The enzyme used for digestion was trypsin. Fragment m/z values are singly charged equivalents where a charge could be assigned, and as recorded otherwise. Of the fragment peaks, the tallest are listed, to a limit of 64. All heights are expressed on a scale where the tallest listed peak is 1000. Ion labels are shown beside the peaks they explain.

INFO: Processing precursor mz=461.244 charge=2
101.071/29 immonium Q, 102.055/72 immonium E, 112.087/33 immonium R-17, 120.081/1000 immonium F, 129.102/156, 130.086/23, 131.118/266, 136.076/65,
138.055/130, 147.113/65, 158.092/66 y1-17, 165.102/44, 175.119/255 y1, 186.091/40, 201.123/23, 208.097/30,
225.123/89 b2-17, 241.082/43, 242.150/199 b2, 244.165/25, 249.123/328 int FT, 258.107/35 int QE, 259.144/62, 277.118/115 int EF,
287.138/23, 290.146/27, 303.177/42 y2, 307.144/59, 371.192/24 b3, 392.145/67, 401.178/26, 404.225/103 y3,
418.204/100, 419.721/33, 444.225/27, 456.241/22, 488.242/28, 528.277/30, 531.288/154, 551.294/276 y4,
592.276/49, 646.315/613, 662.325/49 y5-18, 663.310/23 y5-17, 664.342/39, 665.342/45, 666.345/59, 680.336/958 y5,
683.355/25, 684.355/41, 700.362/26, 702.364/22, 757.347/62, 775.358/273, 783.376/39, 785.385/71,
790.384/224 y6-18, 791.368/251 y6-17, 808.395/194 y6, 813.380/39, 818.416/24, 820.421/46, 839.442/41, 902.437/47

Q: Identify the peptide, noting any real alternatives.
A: LQEFTQR
ID confidence: 0.99